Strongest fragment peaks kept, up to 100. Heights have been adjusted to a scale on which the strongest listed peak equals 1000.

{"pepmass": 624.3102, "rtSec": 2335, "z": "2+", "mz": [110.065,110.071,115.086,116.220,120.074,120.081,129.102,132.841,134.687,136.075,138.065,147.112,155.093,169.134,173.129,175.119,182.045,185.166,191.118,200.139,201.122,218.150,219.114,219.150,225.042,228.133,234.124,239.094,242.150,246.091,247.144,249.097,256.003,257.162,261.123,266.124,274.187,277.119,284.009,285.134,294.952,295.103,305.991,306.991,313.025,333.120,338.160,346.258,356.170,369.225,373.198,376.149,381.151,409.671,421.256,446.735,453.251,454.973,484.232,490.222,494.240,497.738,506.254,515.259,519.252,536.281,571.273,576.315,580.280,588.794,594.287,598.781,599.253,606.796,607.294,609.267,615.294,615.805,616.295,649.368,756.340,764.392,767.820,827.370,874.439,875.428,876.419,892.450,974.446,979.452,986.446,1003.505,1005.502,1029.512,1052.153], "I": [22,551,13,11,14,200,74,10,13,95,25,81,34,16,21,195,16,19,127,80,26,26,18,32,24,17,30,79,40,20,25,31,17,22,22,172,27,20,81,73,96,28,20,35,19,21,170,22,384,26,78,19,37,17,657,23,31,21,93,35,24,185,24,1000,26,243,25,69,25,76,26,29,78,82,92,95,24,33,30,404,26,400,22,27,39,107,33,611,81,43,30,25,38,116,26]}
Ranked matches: {"AFHQDLN[Deamidated]FVR": 0.99}
Molecular formula: C57H82N16O16
Calculated mass: 1246.6095 Da
Explained intensity: 72%
Neutral mass: 1246.606 Da
Interpreted peaks: y8^2+ (515.259); y3 (421.256); y7 (892.450); immonium H (110.071); y5 (649.368); y6 (764.392); b3 (356.170); y4 (536.281); immonium F (120.081); y1 (175.119); int HQ (266.124); b3-H2O (338.160); a2 (191.118); y8 (1029.512); y7-NH3 (875.428); b4 (484.232); b8 (974.446); b5 (599.253); y9^2+ (588.794); int FH (285.134); y7-H2O (874.439); int HQD (381.151); p-NH3^2+ (615.805); int FV-CO (219.150); b7 (827.370); y2 (274.187); y4-NH3 (519.252); int FV (247.144); y9-NH3^2+ (580.280); y8-H2O^2+ (506.254); y7^2+ (446.735); y2-NH3 (257.162); b2 (219.114)

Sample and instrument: The sample analysed here came from Homo sapiens. Cleaved with trypsin. The peptide ions were fragmented by HCD.